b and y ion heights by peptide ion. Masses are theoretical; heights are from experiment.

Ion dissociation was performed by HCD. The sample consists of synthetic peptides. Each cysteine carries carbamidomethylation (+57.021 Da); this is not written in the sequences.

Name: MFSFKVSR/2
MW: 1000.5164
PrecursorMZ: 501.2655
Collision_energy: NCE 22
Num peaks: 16
175.119 5 y1
262.151 9 y2
279.116 41 b2
318.695 2 y5²⁺
361.219 19 y3
362.211 72 y6²⁺
366.148 14 b3
435.745 49 y7²⁺
489.314 26 y4
513.217 2 b4
636.383 23 y5
641.312 3 b5
723.415 100 y6
740.380 5 b6
827.412 2 b7
870.483 24 y7

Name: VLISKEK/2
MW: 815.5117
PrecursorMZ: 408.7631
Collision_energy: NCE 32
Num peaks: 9
147.113 75 y1
213.160 42 b2
276.155 22 y2
302.687 2 y5²⁺
359.229 11 y6²⁺
404.250 20 y3
491.282 69 y4
604.366 100 y5
717.451 39 y6

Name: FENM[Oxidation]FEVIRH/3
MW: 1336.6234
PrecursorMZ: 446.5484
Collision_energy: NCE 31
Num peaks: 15
156.077 100 y1
262.669 7 y4²⁺
277.118 24 b2
312.178 25 y2
391.161 15 b3
400.724 5 y6²⁺
425.262 41 y3
474.242 10 y7²⁺
524.330 70 y4
531.263 13 y8²⁺
538.197 22 b4
595.785 9 y9²⁺
653.373 43 y5
685.265 5 b5
800.441 32 y6

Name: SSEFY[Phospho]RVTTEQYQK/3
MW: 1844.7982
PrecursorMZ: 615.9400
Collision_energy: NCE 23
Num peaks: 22
147.113 8 y1
175.071 30 b2
275.171 2 y2
304.114 9 b3
398.695 4 y6²⁺
438.235 4 y3
449.219 1 y7²⁺
475.194 7 b7²⁺
525.718 12 b8²⁺
566.293 5 y4
576.804 2 y9²⁺
695.336 8 y5
698.319 31 y10²⁺
704.793 2 b11²⁺
771.853 100 y11²⁺
796.384 21 y6
836.374 79 y12²⁺
850.354 2 b13²⁺
879.890 17 y13²⁺
897.431 7 y7
949.382 2 b7
1280.520 1 b10

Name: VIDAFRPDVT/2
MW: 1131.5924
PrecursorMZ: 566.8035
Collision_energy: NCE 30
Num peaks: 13
120.066 8 y1
213.160 21 b2
328.187 10 b3
399.224 2 b4
431.214 4 y4
457.740 1 b8²⁺
587.315 6 y5
734.383 12 y6
805.420 16 y7
914.473 6 b8
920.447 100 y8
1013.541 3 b9
1033.531 8 y9

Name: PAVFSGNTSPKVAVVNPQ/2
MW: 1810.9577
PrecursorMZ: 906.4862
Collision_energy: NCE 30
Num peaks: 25
147.076 10 y1
169.097 16 b2
244.129 100 y2
268.166 15 b3
358.172 11 y3
415.234 4 b4
502.266 2 b5
593.317 1 b12²⁺
628.835 3 b13²⁺
673.330 2 b7
678.370 2 b14²⁺
727.904 1 b15²⁺
774.378 3 b8
784.925 2 b16²⁺
861.410 4 b9
951.562 2 y9
1086.558 1 b11
1185.626 3 b12
1256.663 3 b13
1310.706 2 y13
1355.732 4 b14
1397.738 2 y14
1454.800 4 b15
1544.807 1 y15
1568.843 8 b16

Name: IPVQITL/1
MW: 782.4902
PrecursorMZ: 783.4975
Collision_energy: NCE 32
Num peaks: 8
211.144 21 b2
233.150 9 y2
310.213 11 b3
438.271 100 b4
474.292 4 y4
551.355 22 b5
652.403 10 b6
670.413 12 y6

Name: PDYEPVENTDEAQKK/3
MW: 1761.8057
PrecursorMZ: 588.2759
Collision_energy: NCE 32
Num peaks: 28
147.113 29 y1
213.087 61 b2
275.208 18 y2
302.177 4 y5²⁺
359.690 4 y6²⁺
376.150 35 b3
403.266 7 y3
410.214 9 y7²⁺
467.235 12 y8²⁺
474.303 15 y4
505.193 100 b4
531.757 8 y9²⁺
581.291 4 y10²⁺
602.246 54 b5
603.346 23 y5
629.817 74 y11²⁺
694.339 7 y12²⁺
701.314 33 b6
718.373 42 y6
775.870 8 y13²⁺
819.421 28 y7
830.357 16 b7
833.384 12 y14²⁺
933.464 42 y8
944.400 6 b8
1062.506 31 y9
1161.575 6 y10
1258.627 11 y11

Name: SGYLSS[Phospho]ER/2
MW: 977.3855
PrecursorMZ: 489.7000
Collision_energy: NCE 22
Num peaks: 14
145.061 10 b2
175.119 5 y1
304.162 9 y2
308.124 100 b3
336.142 4 y5²⁺
417.673 55 y6²⁺
421.208 21 b4
446.184 6 y7²⁺
471.160 12 y3
508.240 4 b5
558.192 71 y4
671.276 92 y5
834.339 17 y6
891.361 7 y7

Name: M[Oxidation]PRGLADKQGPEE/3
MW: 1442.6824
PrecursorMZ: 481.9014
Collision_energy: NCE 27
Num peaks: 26
148.060 100 y1
277.103 5 y2
286.155 16 b5²⁺
321.673 17 b6²⁺
374.156 12 y3
379.187 10 b7²⁺
401.197 2 b3
401.682 2 y7²⁺
431.177 9 y4
437.201 6 y8²⁺
443.234 6 b8²⁺
458.218 7 b4
507.263 9 b9²⁺
535.774 38 b10²⁺
559.236 6 y5
571.302 41 b5
584.301 9 b11²⁺
600.304 2 y11²⁺
642.339 19 b6
648.831 93 y12²⁺
687.331 14 y6
757.366 21 b7
802.358 27 y7
873.395 13 y8
885.461 5 b8
1013.520 1 b9